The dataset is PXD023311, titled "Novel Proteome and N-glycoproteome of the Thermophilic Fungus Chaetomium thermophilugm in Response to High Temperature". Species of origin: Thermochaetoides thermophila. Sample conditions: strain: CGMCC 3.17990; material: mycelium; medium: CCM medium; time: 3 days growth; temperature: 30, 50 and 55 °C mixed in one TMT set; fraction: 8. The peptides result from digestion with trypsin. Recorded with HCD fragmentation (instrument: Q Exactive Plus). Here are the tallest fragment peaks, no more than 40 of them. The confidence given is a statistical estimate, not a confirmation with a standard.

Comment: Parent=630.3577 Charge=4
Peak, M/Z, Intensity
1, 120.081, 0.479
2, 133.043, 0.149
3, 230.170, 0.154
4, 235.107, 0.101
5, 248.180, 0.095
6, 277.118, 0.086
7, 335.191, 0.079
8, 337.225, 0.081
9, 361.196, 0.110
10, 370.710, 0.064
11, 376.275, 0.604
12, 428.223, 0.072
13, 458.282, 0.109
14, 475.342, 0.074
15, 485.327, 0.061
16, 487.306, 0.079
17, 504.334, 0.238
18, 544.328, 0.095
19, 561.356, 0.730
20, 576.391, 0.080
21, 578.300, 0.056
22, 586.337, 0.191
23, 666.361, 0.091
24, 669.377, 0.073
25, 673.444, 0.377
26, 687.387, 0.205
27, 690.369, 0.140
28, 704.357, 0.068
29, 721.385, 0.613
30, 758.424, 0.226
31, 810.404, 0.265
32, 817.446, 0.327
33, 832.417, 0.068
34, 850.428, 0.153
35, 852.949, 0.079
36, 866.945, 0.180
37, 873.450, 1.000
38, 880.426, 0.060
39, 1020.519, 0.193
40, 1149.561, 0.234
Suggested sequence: [+229.1629]-NNASDGSDK[+229.1629]GTNLLPTVK[+229.1629] (0.90)
Molecular formula: C99[13C]12H187N26[15N]3O36; Error: +0.4 ppm; Intensity explained: 22%; Bonds covered: 6 of 17; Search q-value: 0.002; From protein: Calcium/calmodulin dependent protein kinase-like protein (CTHT_0016150, G0S266); Organism: Chaetomium thermophilum; Precursor neutral mass: 2517.402 Da; Order not fixed by the main ion series: N1-N12
Ions assigned:
| m/z | ion |
|---|---|
| 230.170 | whole tag |
| 337.225 | y4^2+ |
| 376.275 | y1 |
| 475.342 | y2 |
| 576.391 | y3 |
| 673.444 | y4 |
| 810.404 | b12^2+ |
| 866.945 | b13^2+ |